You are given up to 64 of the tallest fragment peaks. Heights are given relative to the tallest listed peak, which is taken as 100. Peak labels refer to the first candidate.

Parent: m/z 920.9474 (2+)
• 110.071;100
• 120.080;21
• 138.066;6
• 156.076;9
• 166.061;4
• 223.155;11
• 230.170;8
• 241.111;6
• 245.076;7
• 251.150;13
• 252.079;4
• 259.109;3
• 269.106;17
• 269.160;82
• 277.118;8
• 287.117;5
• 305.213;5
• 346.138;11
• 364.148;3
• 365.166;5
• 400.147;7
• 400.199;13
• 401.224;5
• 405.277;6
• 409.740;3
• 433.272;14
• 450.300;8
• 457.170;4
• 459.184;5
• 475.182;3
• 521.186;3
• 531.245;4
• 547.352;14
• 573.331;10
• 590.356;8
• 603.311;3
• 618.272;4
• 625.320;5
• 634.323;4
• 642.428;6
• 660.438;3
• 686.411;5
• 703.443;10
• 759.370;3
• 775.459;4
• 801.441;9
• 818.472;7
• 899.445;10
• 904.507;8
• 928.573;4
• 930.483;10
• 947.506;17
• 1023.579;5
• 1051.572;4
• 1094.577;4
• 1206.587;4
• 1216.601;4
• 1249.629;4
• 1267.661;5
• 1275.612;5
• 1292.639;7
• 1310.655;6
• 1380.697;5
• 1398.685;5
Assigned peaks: y2 +HL = 269.16, y3 +M = 400.20, y4 +M = 531.25, y5 +S = 618.27, b1 +[+304.2071]-Q = 433.27, b2 +R[+0.9840] = 590.36, b3 +I = 703.44, b4 +D = 818.47, b5 +E = 947.51, b6 +F = 1094.58, b8 +ES = 1310.66, y2-H2O = 251.15, b2-NH3 = 573.33, b3-NH3 = 686.41, b4-NH3 = 801.44, b5-NH3 = 930.48, b7-NH3 = 1206.59, b7-H2O^2+ = 603.31, b8-H2O = 1292.64, a1 = 405.28, int. MH-CO = 241.11, int. DE = 245.08, int. EF-H2O = 259.11, int. MH = 269.11, int. EF = 277.12, int. FES-H2O = 346.14, int. FES = 364.15, int. MMH = 400.15, int. DEFE = 521.19, H immonium = 110.07, F immonium = 120.08, whole tag = 305.21
Candidate sequences:
1. [+304.2071]-QR[+0.9840]IDEFESMMHL: 90%
Modified residues: a TMTpro tag on the N-terminus and citrullination on R2 | Error: -0.9 ppm | Explained intensity: 71% | Bonds covered: 10 of 11 | From protein: Ermin (ERMN, Q8TAM6) | Measured neutral mass: 1839.880 Da

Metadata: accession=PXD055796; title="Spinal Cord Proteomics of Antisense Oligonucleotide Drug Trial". The sample analysed here came from Homo sapiens. Sample details: run type: fraction series; material: spinal cord tissue; extract: high-pH reversed-phase peptide fraction; fraction: 58. The digest was prepared with trypsin. Note that the data were acquired on Orbitrap Astral with HCD fragmentation.